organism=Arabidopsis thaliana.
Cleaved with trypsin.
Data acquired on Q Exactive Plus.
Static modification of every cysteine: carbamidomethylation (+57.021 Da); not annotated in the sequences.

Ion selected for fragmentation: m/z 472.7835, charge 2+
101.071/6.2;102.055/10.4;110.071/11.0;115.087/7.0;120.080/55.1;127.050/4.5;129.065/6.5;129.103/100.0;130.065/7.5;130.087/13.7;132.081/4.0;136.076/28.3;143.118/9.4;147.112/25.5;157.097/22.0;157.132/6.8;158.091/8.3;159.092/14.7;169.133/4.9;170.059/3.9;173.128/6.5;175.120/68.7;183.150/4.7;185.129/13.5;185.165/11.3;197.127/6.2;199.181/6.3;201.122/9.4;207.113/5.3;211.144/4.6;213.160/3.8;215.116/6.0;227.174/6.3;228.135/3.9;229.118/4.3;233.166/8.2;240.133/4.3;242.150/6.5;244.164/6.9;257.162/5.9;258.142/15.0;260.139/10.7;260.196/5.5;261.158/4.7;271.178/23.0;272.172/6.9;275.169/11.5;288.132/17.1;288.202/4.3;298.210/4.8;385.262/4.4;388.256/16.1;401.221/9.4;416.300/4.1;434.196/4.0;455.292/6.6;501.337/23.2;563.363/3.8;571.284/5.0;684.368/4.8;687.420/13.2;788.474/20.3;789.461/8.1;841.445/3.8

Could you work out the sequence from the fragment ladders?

The precursor at m/z 472.7835, charge 2+, has a neutral mass of 943.552 Da.

y series read C-terminus first; origin at water plus a proton (19.018):
y1 147.112: +128.094 = K
y2 275.169: +128.057 = Q
y3 388.256: +113.087 = L/I
y4 501.337: +113.081 = L/I
y5 687.420: +186.083 = W
y6 788.474: +101.054 = T
Intact peptide (MH+) less the final y ion: 156.09 = a gap that could be R, or G + V

Start at 1.007 (a proton) and follow the b series from the N-terminus:
b(n) 157.097: +156.090 = a gap that could be R, or G + V
b(n) 258.142: +101.045 = T

Putting the steps together: <156.090>TWLLQK. This is not a full sequence. Mass does not tell L from I, so L stands for either.

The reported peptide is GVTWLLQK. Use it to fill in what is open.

Gap 156.090 -> GV (156.090)
Calculated mass 943.549 Da; observed 943.552 Da.

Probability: 99%
Peak assignments: 101.071: Q immonium, 129.103: a2, 130.087: y1-NH3, 147.112: y1, 157.097: b2, 159.092: W immonium, 240.133: b3-H2O, 257.162: y2-H2O, 258.142: b3, 275.169: y2, 388.256: y3, 401.221: internal TWL, 501.337: y4, 687.420: y5, 788.474: y6